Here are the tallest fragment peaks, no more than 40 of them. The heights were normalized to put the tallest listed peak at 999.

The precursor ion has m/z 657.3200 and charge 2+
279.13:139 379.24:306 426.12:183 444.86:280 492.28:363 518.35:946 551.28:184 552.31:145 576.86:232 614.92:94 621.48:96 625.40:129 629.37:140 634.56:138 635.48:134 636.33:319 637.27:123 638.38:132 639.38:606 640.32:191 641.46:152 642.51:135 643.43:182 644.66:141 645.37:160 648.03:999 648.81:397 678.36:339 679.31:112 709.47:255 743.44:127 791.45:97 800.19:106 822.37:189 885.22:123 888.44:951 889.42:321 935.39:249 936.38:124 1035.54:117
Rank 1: YDFPLWIGM[Oxidation]R [99%]
PTMs: oxidation on M9
Calculated mass: 1312.6274 Da
Error: -1.5 ppm
Cleavages seen: 6 of 9
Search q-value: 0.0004
Measured neutral mass: 1312.625 Da
Assignments:
379.24: y(3) +GM[Oxidation]R
492.28: y(4) +I
678.36: y(5) +W
791.45: y(6) +L
888.44: y(7) +P
444.86: y(7)^2
1035.54: y(8) +F
518.35: y(8)^2
279.13: b(2) +YD
426.12: b(3) +F
636.33: b(5) +PL
822.37: b(6) +W
935.39: b(7) +I
648.03: precursor-18^2
637.27: b(5) iso1
679.31: y(5) iso1
889.42: y(7) iso1
936.38: b(7) iso1

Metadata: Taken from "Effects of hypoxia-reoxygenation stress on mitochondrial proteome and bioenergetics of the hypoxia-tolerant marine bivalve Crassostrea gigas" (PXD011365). The sample was obtained from Magallana gigas. Experimental condition: material: gill mitochondria; extract: phosphoprotein-enriched mitochondrial proteins. Protein cleavage by trypsin. Expect fragment mass errors of up to 0.5 m/z.